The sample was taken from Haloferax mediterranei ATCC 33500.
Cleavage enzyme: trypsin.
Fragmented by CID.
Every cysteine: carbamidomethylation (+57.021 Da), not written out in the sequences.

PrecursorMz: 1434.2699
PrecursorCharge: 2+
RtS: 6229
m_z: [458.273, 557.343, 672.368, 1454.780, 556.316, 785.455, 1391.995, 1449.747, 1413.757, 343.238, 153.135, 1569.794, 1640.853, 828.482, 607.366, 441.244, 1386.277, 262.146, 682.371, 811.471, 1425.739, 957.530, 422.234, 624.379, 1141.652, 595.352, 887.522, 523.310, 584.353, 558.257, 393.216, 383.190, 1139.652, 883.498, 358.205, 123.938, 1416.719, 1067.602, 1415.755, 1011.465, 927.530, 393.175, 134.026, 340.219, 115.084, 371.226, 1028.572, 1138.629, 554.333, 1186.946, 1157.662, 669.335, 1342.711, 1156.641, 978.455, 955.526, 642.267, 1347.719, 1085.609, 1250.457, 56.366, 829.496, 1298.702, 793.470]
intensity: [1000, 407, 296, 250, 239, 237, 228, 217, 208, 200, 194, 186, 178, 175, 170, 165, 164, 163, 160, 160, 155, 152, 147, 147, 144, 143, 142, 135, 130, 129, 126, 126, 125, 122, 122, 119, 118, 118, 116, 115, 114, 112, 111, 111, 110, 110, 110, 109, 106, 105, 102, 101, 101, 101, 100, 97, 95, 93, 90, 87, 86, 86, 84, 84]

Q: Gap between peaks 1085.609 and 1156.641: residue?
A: Delta = 71.032; match: alanine (A) (residue mass 71.037).

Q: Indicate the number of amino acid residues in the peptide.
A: Residues: 30.

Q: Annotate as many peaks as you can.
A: {"458.27": "y4", "557.34": "y5", "672.37": "y6", "1454.78": "y14", "785.46": "y7", "1413.76": "b16", "1569.79": "y15", "1640.85": "y16", "828.48": "b9", "441.24": "y4-NH3", "1425.74": "prec-NH3(2+)", "957.53": "y9", "624.38": "b7-H2O", "1141.65": "y11", "1067.60": "b12-H2O", "371.23": "b4", "1028.57": "y10", "1138.63": "b13-H2O", "1156.64": "b13", "1085.61": "b12", "1298.70": "y27(2+)"}

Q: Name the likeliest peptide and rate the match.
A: LASVGITSVSGLAAADPSEIAATIDVPVSR
Confidence in the match: 0.99

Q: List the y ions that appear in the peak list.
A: y4, y5, y6, y7, y9, y10, y11, y14, y15, y16 and y27.